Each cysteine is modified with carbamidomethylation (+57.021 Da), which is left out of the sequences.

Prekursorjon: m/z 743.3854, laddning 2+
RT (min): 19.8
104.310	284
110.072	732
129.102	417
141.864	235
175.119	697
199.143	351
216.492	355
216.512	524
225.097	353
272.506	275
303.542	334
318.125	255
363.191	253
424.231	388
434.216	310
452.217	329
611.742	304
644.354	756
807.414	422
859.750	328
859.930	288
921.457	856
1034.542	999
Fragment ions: imm(H) = 110.072, y1 = 175.119, int SH = 225.097, y2-NH3 = 318.125, y3 = 434.216, y5 = 644.354, y6 = 807.414, y7 = 921.457, y8 = 1034.542
Putative peptide: INSHLNYPIVCR
Conf.: 0.99
Theoretical neutral mass: 1484.7558 Da
Mass error: +0.3 ppm
Explained intensity: 54%
Protein: Glycerol-3-phosphate dehydrogenase [NAD(+)] (H312_01191, A0A059F2H4)
Location: 298-309
Protein's organism: Anncaliia algerae
Neutral mass: 1484.756 Da

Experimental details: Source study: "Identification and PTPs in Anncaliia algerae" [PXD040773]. Species of origin: Anncaliia algerae. The study sought new polar tube proteins of the microsporidian Anncaliia algerae. Polar tubes were purified from germinated spores, and their proteins were extracted in three ways (total extract, SDS extract, and sequential SDS then DTT extract) and identified by LC-MS/MS. Experimental condition: material: purified polar tubes from germinated spores; extract: total extract: 2.5% SDS with 100 mM DTT. Peptides were generated by digestion with trypsin. MS2 spectra: HCD, acquired on Q Exactive HF.